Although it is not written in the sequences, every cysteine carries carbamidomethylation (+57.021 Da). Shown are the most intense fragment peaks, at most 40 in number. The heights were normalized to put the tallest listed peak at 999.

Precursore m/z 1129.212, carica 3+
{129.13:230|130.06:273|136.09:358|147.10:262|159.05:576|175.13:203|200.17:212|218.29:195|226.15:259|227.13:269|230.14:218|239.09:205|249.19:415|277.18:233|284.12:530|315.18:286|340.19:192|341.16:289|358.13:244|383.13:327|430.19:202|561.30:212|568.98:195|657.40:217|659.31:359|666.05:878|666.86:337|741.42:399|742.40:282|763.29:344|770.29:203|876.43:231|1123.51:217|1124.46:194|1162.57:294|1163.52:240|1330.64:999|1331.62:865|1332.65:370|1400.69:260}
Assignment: YLGPEVPKDTWLWQDNIPAGNDLSDDEVAK - 90%
Molecular formula: C152H225N37O51
Bond coverage: 9 of 29
Source protein: Catalase-peroxidase 1 (katG1, A0R609)
Location: 433-462
Observed mass: 3384.614 Da
Peak identities: 129.13 is y(1)-18; 130.06 is y(1)-17; 136.09 is immonium Y; 147.10 is y(1); 159.05 is immonium W; 200.17 is y(2)-18; 218.29 is y(2); 249.19 is a(2); 277.18 is b(2); 561.30 is y(5); 659.31 is b(6); 666.05 is y(13)(2+); 763.29 is y(7); 770.29 is y(15)-18(2+); 876.43 is y(8); 1123.51 is precursor-18(3+); 1162.57 is y(11); 1163.52 is y(11) isotope; 1330.64 is y(13); 1331.62 is y(13) isotope

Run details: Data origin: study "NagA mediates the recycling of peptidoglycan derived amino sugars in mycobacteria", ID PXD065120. Organism of origin: Mycolicibacterium smegmatis. Recorded for this sample: material: whole cells; medium: Middlebrook 7H9; time: mid-exponential phase (OD600 0.8); genotype: nagA deletion mutant. Enzyme: trypsin. The mass spectrometer used for acquisition was Orbitrap Fusion. Fragment masses are of low resolution, good to about 0.5 m/z.